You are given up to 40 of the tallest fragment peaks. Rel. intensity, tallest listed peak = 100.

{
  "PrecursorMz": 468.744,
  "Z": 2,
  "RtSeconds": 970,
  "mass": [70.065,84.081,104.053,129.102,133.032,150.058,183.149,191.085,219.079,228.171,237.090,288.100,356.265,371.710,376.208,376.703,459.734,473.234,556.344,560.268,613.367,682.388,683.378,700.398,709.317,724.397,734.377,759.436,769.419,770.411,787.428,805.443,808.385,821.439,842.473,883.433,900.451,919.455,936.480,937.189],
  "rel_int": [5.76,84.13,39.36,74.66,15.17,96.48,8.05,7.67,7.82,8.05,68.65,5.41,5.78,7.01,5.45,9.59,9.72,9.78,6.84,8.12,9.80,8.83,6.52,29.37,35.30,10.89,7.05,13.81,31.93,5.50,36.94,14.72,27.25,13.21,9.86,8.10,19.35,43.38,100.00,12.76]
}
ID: KVKEAGSSM
Posterior probability: 0.99
Close rivals: none in contention
Intensity explained: 67%
Cleavages seen: 7 of 8
Source protein: RRP15-like protein (RRP15, Q9Y3B9)
Position in protein: 187-195
Species: Homo sapiens
Precursor neutral mass: 935.473 Da
Labelled peaks: 150.058 [y1], 237.090 [y2], 709.317 [y7], 808.385 [y8], 228.171 [b2], 356.265 [b3], 556.344 [b5], 613.367 [b6], 700.398 [b7], 787.428 [b8], 219.079 [y2-H2O], 682.388 [b7-H2O], 769.419 [b8-H2O], 759.436 [a8], 459.734 [precursor-H2O^2], 936.480 [precursor], 84.081 [imm(K-NH3)], 104.053 [imm(M)]

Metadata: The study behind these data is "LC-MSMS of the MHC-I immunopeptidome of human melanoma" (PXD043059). The sample was sourced from Homo sapiens. Conditions of this sample: extract: MHC class I immunoprecipitated peptides. Note that the peptides were measured with no protease digestion. Mass spectrometer used: orbitrap.